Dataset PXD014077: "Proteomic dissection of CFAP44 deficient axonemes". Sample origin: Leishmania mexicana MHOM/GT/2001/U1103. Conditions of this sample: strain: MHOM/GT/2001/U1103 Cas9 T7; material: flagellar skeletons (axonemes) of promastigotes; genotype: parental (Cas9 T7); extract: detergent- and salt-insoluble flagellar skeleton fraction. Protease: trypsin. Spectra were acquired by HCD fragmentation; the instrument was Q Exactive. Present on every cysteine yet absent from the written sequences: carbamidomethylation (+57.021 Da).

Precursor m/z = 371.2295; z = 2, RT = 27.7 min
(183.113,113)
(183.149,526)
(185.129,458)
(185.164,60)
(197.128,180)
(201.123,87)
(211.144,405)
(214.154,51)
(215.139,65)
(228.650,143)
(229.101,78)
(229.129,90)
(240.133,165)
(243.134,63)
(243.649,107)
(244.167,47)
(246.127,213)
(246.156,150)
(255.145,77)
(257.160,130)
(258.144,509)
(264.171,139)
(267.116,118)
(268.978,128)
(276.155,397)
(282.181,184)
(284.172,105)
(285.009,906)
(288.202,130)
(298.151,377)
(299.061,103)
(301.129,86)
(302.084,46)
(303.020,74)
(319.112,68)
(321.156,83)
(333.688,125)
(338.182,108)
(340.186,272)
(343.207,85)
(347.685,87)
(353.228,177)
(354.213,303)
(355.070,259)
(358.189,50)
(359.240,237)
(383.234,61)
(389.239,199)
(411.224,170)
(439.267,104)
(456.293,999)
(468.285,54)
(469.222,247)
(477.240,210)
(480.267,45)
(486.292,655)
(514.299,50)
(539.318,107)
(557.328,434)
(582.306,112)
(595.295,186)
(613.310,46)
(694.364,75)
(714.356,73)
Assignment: ALAPLEK (prob. 95%)
Modifications: none
Calculated mass: 740.4432 Da
Error: +1.6 ppm
Bond coverage: 4 of 6
Protein match: Coatomer subunit zeta (LMXM_34_0110, E9B5P9)
Residues: 36-42
Protein's organism: Leishmania mexicana
Order not fixed by the main ion series: A1-L2, E6-K7
Ion assignments:
- y4, 486.292
- y2-H2O, 258.144
- b2, 185.129
- y5, 557.328
- y2, 276.155
- int. PLE, 340.186
- y3, 389.239
- int. LAP, 282.181
- int. APLE, 411.224
- y4++, 243.649
- y5-H2O, 539.318
- y4-H2O, 468.285